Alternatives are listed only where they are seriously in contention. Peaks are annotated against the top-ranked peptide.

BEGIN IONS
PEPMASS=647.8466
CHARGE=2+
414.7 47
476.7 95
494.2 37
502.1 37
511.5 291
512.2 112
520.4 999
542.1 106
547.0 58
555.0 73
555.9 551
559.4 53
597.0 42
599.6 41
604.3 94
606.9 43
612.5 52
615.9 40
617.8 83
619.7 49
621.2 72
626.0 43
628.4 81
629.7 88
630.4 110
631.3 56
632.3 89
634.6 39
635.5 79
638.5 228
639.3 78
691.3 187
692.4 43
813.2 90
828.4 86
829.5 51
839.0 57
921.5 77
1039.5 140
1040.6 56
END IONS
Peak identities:
| m/z | ion |
|---|---|
| 828.4 | y8 |
| 414.7 | y8^2 |
| 1039.5 | y10 +PN |
| 520.4 | y10^2 |
| 555.9 | y11^2 +A |
| 612.5 | y12^2 +L |
| 511.5 | y10-H2O^2 |
| 604.3 | y6 or b6 |
| 691.3 | y7 or b7 |
| 829.5 | y8 isotope |
| 1040.6 | y10 isotope |
Top candidate: ALAPNHSSVAATR
Reliability: 99%
Calculated monoisotopic mass: 1293.6789 Da
Precursor error: -0.2 ppm
Share of listed intensity explained: 55%
Bonds covered: 4 of 12
Species: Chlamydomonas reinhardtii
Observed mass: 1293.679 Da
Order not fixed by the main ion series: P4-N5, H6-R13

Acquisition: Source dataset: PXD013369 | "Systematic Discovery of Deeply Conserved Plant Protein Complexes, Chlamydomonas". The sample analysed here came from Chlamydomonas reinhardtii. Proteins were digested with trypsin. Expect fragment mass errors of up to 0.5 m/z.